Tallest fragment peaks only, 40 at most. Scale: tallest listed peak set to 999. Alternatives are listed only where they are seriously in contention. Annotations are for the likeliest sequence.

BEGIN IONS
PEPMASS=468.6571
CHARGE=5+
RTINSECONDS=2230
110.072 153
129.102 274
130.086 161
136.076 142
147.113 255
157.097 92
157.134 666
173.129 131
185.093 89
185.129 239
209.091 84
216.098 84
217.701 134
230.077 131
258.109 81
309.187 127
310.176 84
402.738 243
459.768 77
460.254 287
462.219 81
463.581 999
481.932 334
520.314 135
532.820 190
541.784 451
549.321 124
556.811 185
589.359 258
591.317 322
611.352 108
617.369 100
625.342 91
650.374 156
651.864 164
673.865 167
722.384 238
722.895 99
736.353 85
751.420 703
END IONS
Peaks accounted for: 481.93 y14^3; 460.25 y5; 129.10 y1-18; 147.11 y1; 556.81 y11^2; 673.87 y13^2; 130.09 y1-17; 110.07 imm H; 611.35 b6; 625.34 y12^2
Best hit: KPGLSQTPSPPHPQLRASNAGAK, probable
Bond coverage: 7 of 22
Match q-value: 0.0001
Observed mass: 2338.249 Da

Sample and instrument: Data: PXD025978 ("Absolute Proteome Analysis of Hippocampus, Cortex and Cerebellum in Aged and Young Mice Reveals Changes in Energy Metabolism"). Species of origin: Mus musculus. Conditions of this sample: strain: C57BL/10J; extract: SDS lysate, MED FASP LysC and trypsin digest. Cleavage enzyme: trypsin. Spectra were acquired by HCD fragmentation; the instrument was Q Exactive HF.